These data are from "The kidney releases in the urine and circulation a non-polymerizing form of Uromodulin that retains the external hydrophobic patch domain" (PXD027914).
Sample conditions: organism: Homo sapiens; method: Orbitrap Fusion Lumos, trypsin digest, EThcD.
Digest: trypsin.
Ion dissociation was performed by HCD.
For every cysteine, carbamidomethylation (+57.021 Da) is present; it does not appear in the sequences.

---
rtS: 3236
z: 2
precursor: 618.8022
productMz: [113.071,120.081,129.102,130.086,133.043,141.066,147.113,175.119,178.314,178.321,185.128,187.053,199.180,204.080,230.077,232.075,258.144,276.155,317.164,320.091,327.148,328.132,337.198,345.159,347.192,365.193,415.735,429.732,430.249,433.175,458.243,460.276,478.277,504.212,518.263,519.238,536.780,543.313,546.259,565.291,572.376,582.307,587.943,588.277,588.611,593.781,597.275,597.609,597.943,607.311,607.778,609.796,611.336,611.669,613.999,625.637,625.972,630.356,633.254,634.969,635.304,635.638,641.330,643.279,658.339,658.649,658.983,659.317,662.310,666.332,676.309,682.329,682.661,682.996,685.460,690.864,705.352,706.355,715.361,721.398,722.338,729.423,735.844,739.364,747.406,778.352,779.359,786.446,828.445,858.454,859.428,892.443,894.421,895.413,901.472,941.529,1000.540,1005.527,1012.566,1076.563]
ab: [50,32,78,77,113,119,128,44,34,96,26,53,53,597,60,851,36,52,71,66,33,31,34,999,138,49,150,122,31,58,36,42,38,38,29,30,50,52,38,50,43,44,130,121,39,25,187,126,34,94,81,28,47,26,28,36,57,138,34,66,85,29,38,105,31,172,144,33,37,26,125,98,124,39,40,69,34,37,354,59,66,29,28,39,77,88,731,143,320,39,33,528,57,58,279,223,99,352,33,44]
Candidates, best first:
#1 CALLGDM(+15.99)IAEK: near certain, 99%
Chemical formula: C51H89N13O18S2 | Precursor mass error: +0.7 ppm | Share of listed intensity explained: 57% | Cleavages seen: 10 of 10 | Neutral mass: 1235.590 Da
Peak annotations:
  345.16 b3
  232.08 b2
  779.36 y7
  204.08 a2
  892.44 y8
  715.36 y7-CH4SO
  1005.53 y9
  828.45 y8-CH4SO
  941.53 y9-CH4SO
  347.19 y3
  147.11 y1
  133.04 a1
  607.31 y5
  129.10 y1-H2O
  130.09 y1-NH3
  317.16 a3
  722.34 y6
  320.09 int GDM(+15.99)
  433.18 int LGDM(+15.99)
  276.16 y2
  543.31 y5-CH4SO
  1076.56 y10
  460.28 y4
  258.14 y2-H2O
  458.24 b4
  327.15 b3-H2O
  1012.57 y10-CH4SO
  658.34 y6-CH4SO
  430.25 a4
  609.80 prec-H2O(2+)
  185.13 int AL